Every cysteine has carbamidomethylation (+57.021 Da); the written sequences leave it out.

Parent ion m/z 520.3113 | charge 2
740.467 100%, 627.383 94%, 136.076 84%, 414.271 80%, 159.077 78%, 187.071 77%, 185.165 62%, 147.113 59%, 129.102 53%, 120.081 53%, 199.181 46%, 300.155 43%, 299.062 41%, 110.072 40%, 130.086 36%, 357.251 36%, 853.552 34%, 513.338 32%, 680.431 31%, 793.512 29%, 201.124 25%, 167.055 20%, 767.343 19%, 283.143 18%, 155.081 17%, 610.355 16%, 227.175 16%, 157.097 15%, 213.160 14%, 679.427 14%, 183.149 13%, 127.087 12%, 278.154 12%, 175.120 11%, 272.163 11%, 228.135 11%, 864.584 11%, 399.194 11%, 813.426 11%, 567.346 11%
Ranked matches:
  DALINVGPLK	99%
Formula: C47H82N12O14
Theoretical neutral mass: 1038.6073 Da
Share of listed intensity explained: 62%
Bonds covered: 7 of 9
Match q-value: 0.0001
Source protein: Cleavage and polyadenylation specificity factor subunit (SHCRBa_014_A20_F_120, A0A059PZC9)
Residues: 483-492
Order not shown by the fragments: D1-A2, P8-L9
Labelled peaks: y(7)+ (740.467); y(6)+ (627.383); y(4)+ (414.271); a(2)+ (159.077); b(2)+ (187.071); y(1)+ (147.113); y(1)-H2O+ (129.102); int LI-CO (199.181); b(3)+ (300.155); y(1)-NH3+ (130.086); y(3)+ (357.251); y(8)+ (853.552); y(5)+ (513.338); int GP (155.081); y(6)-NH3+ (610.355); int LI (227.175); int VG (157.097); int GP-CO (127.087); a(3)+ (272.163); int IN (228.135)

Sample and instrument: The digestion used trypsin. Which instrument? Q Exactive.